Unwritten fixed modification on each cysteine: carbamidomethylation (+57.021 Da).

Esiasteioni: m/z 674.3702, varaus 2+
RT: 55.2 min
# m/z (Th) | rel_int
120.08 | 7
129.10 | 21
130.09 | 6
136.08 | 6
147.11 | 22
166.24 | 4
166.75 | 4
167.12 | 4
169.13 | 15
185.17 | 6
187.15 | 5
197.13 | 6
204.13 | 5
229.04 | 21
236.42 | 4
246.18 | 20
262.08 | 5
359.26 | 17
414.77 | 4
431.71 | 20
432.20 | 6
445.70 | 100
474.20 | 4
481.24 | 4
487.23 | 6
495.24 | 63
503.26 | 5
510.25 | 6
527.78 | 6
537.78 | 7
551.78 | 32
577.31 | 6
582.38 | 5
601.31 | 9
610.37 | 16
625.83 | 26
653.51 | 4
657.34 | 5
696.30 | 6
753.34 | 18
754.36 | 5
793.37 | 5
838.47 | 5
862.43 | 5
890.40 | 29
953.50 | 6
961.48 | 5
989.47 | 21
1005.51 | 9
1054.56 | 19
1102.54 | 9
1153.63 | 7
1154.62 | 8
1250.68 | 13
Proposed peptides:
1. PPVTDENHVIVK (confidence 90%)
Modified residues: none; Elemental formula: C60H98N16O19; Theoretical neutral mass: 1346.7194 Da; Precursor error: +4.8 ppm; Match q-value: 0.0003; From protein: Microtubule-associated protein 2 (MAP2, P11137); Protein positions: 848-859; Measured neutral mass: 1346.726 Da
Assignments: 129.10: y1-H2O | 130.09: y1-NH3 | 147.11: y1 | 167.12: a2 | 169.13: PV-CO internal | 197.13: PV internal | 246.18: y2 | 359.26: y3 | 445.70: b8 2+ | 495.24: b9 2+ | 510.25: b5 | 527.78: y9 2+ | 551.78: b10 2+ | 577.31: y10 2+ | 601.31: b11 2+ | 625.83: y11 2+ | 753.34: b7 | 838.47: y7 | 890.40: b8 | 953.50: y8 | 989.47: b9 | 1054.56: y9 | 1102.54: b10 | 1153.63: y10 | 1250.68: y11

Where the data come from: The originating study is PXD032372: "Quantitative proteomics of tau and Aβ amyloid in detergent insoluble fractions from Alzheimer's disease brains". Species: Homo sapiens. Experimental condition: material: frontal cortex; clinical group: Alzheimer's disease. Proteolysis: trypsin. Instrument: Orbitrap Eclipse (fragmentation by HCD).